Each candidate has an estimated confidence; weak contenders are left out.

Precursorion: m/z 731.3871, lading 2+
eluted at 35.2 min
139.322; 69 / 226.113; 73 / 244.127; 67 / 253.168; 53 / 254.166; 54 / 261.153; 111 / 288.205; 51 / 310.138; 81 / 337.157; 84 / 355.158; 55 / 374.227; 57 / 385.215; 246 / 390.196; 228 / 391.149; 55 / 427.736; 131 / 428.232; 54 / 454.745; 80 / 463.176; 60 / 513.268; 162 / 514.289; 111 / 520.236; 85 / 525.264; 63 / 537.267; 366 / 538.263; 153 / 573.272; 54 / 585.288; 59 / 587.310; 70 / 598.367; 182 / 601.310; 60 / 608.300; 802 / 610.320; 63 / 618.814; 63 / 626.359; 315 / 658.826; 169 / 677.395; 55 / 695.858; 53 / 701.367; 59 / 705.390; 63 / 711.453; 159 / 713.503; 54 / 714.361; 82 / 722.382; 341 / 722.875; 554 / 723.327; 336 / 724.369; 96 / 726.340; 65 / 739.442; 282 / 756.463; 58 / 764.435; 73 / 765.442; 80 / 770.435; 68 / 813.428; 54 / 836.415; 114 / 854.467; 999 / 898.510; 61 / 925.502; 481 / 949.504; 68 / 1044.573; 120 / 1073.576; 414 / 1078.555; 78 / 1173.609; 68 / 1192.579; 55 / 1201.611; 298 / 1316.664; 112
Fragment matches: [(261.153, "y2 +NK"), (390.196, "y3 +E"), (537.267, "y4 +F"), (608.300, "y5 +A"), (723.327, "y6 +D"), (836.415, "y7 +L"), (949.504, "y8 +L"), (1192.579, "y10 +DQ"), (385.215, "b3 +LRD"), (513.268, "b4 +Q"), (626.359, "b5 +L"), (739.442, "b6 +L"), (854.467, "b7 +D"), (427.736, "b7 2+"), (925.502, "b8 +A"), (1201.611, "b10 +FE"), (601.310, "b10 2+"), (244.127, "y2-NH3"), (520.236, "y4-NH3"), (253.168, "b2-NH3"), (454.745, "b8-NH3 2+"), (598.367, "a5"), (722.382, "precursor-H2O 2+"), (722.875, "precursor-NH3 2+")]
Putative IDs:
1) LRDQLLDAFENK [0.99]
Mods: none
Chemical formula: C64H104N18O21
Monoisotopic mass: 1460.7623 Da
Precursor mass error: -1.8 ppm
Explained intensity: 66%
Cleavages seen: 9 of 11
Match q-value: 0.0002
Protein: Portal protein (11, Q9B0B0)
Position in protein: 12-23
Organism: Mycobacterium phage
Stretches of unproven order: L1-R2, N11-K12

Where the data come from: Species of origin: Mycobacterium phage Bxb1. The sample: material: purified phage particles; extract: SDS lysate, S-trap tryptic digest. Protease: trypsin. Instrument of acquisition: timsTOF Pro 2.